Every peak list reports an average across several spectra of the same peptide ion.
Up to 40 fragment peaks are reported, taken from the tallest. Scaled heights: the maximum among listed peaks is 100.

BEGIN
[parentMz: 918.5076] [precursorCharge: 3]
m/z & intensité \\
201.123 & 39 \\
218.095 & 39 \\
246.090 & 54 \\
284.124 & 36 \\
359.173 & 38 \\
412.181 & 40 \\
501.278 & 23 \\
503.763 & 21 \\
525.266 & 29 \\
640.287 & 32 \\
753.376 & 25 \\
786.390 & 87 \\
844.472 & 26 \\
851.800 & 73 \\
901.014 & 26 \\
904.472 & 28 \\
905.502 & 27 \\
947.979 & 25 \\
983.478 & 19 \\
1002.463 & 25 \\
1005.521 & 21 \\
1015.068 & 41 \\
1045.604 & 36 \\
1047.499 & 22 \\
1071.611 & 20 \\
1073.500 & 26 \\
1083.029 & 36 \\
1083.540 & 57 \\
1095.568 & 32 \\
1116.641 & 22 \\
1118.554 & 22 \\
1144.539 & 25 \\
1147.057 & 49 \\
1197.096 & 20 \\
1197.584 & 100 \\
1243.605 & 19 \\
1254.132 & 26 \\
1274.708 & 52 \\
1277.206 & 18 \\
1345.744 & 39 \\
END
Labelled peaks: 1045.604 -> y9; 1116.641 -> y10; 1274.708 -> y12; 1345.744 -> y13; 844.472 -> y17++; 901.014 -> y18++; 1015.068 -> y20++; 1071.611 -> y21++; 1277.206 -> y25++; 851.800 -> y25+++; 201.123 -> b2; 284.124 -> internal PAD; 412.181 -> internal PADQ; 525.266 -> internal PADQI; 640.287 -> internal PADQID
Candidate peptides:
#1 VTPADQIDIITGALAGTAN[+0.9840]KTLLAWAK - probable
Elemental formula: C124H205N31O39; Bond coverage: 9 of 26; Stretches of unproven order: V1-T2, P3-Q6, D8-I9, T11-L14, G16-T17, N19-K27

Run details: The biological material was derived from Escherichia coli. Note that fragmentation was by HCD.